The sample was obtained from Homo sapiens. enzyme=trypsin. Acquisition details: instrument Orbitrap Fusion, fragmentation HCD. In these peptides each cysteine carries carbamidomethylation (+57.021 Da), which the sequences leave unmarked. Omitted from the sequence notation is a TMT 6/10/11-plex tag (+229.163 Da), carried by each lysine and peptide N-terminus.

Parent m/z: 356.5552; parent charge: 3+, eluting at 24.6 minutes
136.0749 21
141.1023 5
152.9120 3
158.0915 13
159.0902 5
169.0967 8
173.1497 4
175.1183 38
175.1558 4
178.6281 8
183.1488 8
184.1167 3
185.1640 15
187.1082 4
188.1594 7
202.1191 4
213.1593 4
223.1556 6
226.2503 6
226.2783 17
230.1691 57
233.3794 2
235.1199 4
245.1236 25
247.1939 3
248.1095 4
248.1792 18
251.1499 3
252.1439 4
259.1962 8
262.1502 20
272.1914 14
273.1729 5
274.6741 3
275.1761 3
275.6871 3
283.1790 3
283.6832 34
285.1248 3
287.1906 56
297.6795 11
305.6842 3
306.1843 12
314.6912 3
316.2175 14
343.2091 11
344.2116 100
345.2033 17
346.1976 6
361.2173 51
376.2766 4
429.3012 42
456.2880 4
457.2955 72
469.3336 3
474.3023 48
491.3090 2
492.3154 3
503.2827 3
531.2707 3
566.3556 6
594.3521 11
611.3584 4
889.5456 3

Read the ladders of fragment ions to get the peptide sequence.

The uncharged mass of the precursor at m/z 356.5552 (3+) is 1066.644 Da.

For the y series, read from the C-terminus and start from water plus a proton (19.018):
y1 175.1183: +156.1005 = R
y2 262.1502: +87.0319 = S
y3 361.2173: +99.0671 = V
y4 474.3023: +113.0850 = L/I
y5 611.3584: +137.0561 = H
End of the y ladder to MH+: 456.29 = maybe A + R, or L/I + N, or Q + V, after taking off the terminal +229.16; order not shown

b ladder, read from the N-terminal end, beginning with a proton (1.007):
b1 344.2116: +343.2043 = N with the terminal +229.16
b2 457.2955: +113.0839 = L/I
b3 594.3521: +137.0566 = H

The spectrum matches NLHLVSR, whose calculated mass is 1066.645 Da. The steps do not tell L from I, so the letters chosen there are not shown by the ladders.

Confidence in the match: confident
Fragment matches:
175.1183  y(1)+
262.1502  y(2)+
361.2173  y(3)+
474.3023  y(4)+
611.3584  y(5)+
306.1843  y(5)++
344.2116  b(1)+
457.2955  b(2)+
594.3521  b(3)+
297.6795  b(3)++
158.0915  y(1)-NH3+
245.1236  y(2)-NH3+
343.2091  y(3)-H2O+
456.2880  y(4)-H2O+
316.2175  a(1)+
429.3012  a(2)+
566.3556  a(3)+
169.0967  int. VS-H2O
185.1640  int. LV-CO
187.1082  int. VS
213.1593  int. LV
223.1556  int. LH-CO
251.1499  int. LH
230.1691  whole tag